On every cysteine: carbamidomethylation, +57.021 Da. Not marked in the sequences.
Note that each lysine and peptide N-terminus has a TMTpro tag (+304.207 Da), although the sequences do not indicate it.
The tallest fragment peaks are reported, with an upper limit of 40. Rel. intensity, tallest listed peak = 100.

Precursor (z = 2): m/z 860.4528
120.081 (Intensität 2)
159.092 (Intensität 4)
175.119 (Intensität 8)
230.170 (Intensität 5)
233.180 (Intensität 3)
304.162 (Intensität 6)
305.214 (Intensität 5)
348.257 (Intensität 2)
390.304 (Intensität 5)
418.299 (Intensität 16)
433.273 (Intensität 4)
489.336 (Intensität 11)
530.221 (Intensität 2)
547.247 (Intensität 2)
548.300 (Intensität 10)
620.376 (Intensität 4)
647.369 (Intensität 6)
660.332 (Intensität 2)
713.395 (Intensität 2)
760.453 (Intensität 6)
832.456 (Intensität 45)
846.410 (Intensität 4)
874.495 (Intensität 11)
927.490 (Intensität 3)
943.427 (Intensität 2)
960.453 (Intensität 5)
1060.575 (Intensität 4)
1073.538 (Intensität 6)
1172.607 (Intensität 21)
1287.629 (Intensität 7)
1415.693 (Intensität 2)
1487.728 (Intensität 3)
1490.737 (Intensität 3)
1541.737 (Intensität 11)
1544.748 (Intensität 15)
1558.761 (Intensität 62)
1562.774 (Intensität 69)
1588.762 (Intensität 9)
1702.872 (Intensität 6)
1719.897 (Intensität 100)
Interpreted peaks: {"y1 +R": 175.12, "y2 +E": 304.16, "y4 +NE": 547.25, "y5 +L": 660.33, "y6 +W": 846.41, "y7 +N": 960.45, "y8 +L": 1073.54, "y9 +V": 1172.61, "y10 +D": 1287.63, "b1 +Q": 433.27, "b2 +D": 548.30, "b3 +V": 647.37, "b4 +L": 760.45, "b5 +N": 874.50, "b6 +W": 1060.58, "y4-NH3": 530.22, "y7-NH3": 943.43, "parent": 1719.90, "imm(W)": 159.09, "tag ion": 305.21}
Best hit: QDVLNWLNEER
Probability correct: 0.99
Modifications: only the fixed ones
Molecular formula: C69[13C]7H119N19[15N]2O24
Matched intensity: 44%
Bonds covered: 9 of 10
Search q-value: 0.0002
Source protein: Protein phosphatase 6, regulatory subunit 3 (Ppp6r3, A0ABK0LZ23)
Species: Rattus norvegicus
Measured neutral mass: 1718.891 Da
Stretches of unproven order: N8-E9

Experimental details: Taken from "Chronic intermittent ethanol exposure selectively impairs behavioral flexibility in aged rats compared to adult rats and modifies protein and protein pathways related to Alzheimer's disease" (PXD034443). The sample is from Rattus norvegicus. Recorded for this sample: material: hippocampus; time: aged (70 weeks old at start); tmt mix: ethanol gavage and water gavage rats; fraction: 1. Digestion of the proteins employed trypsin. Which instrument? Q Exactive HF.